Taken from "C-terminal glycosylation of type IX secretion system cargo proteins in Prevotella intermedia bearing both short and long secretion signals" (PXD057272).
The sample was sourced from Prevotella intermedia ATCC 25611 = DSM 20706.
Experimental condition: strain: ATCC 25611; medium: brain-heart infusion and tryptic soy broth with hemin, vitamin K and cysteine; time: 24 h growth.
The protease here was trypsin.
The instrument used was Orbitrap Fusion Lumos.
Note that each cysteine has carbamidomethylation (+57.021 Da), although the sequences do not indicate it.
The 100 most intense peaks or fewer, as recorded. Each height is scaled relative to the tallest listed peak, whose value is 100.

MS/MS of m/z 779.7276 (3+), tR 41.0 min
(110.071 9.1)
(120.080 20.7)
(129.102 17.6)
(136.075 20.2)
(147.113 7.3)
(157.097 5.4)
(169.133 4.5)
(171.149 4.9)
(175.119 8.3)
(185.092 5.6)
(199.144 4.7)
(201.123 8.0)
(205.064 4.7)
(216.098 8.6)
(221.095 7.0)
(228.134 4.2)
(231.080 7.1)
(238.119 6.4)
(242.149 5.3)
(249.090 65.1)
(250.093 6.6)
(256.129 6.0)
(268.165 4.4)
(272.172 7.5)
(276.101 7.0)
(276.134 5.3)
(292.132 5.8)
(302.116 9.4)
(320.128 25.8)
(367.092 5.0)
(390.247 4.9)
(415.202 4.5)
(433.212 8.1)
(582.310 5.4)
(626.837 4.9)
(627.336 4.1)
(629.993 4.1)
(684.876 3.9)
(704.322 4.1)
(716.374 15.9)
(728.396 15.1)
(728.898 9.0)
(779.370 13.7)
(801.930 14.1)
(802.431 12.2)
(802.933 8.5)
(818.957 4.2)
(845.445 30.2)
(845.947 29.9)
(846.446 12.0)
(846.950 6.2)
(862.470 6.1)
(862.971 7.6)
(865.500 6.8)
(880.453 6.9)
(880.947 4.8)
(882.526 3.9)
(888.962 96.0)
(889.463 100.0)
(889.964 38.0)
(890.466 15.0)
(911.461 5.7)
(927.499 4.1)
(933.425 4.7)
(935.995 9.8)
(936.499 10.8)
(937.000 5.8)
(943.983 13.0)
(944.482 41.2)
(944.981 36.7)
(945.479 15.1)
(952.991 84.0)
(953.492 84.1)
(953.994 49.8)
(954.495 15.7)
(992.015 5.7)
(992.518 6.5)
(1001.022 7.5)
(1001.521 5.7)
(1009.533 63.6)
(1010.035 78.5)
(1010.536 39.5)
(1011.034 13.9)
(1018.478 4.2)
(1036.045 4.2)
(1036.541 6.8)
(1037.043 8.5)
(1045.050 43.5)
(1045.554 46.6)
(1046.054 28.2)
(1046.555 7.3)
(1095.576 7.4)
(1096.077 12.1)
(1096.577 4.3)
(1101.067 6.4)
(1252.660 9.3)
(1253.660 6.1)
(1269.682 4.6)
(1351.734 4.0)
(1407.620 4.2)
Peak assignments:
175.12 y1
272.17 y2
882.53 y8
1269.68 y11
684.88 y12(2+)
728.40 y13(2+)
801.93 y14(2+)
845.45 y15(2+)
888.96 y16(2+)
952.99 y17(2+)
1009.53 y18(2+)
1045.05 y19(2+)
1095.58 y20(2+)
249.09 b2
320.13 b3
433.21 b4
582.31 y5-NH3
865.50 y8-NH3
1252.66 y11-NH3
626.84 y11-NH3(2+)
1351.73 y12-NH3
880.45 y16-NH3(2+)
943.98 y17-H2O(2+)
944.48 y17-NH3(2+)
1001.02 y18-NH3(2+)
1036.05 y19-H2O(2+)
1036.54 y19-NH3(2+)
185.09 b2-CH4SO
231.08 b2-H2O
256.13 b3-CH4SO
302.12 b3-H2O
415.20 b4-H2O
221.10 a2
292.13 a3
216.10 int(QS)
242.15 int(LQ)
120.08 imm F
250.09 b2 isotope
627.34 y11-NH3(2+) isotope
728.90 y13(2+) isotope
802.43 y14(2+) isotope
802.93 y14(2+) 2nd isotope
845.95 y15(2+) isotope
846.45 y15(2+) 2nd isotope
846.95 y15(2+) 3rd isotope
880.95 y16-NH3(2+) isotope
889.46 y16(2+) isotope
889.96 y16(2+) 2nd isotope
890.47 y16(2+) 3rd isotope
944.98 y17-NH3(2+) isotope
945.48 y17-NH3(2+) 2nd isotope
953.49 y17(2+) isotope
953.99 y17(2+) 2nd isotope
954.50 y17(2+) 3rd isotope
1001.52 y18-NH3(2+) isotope
1010.04 y18(2+) isotope
1010.54 y18(2+) 2nd isotope
1011.03 y18(2+) 3rd isotope
1037.04 y19-NH3(2+) isotope
1045.55 y19(2+) isotope
1046.05 y19(2+) 2nd isotope
1046.56 y19(2+) 3rd isotope
1096.08 y20(2+) isotope
1096.58 y20(2+) 2nd isotope
1253.66 y11-NH3 isotope
Sequences that fit:
1. M(ox)TALQSSFSVNCIALVNGRPR 99%
Modifications: oxidation on M1; Elemental formula: C98H165N31O31S2; Monoisotopic mass: 2336.1729 Da; Explained intensity: 85%; Bonds covered: 13 of 20; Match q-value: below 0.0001; Observed mass: 2336.161 Da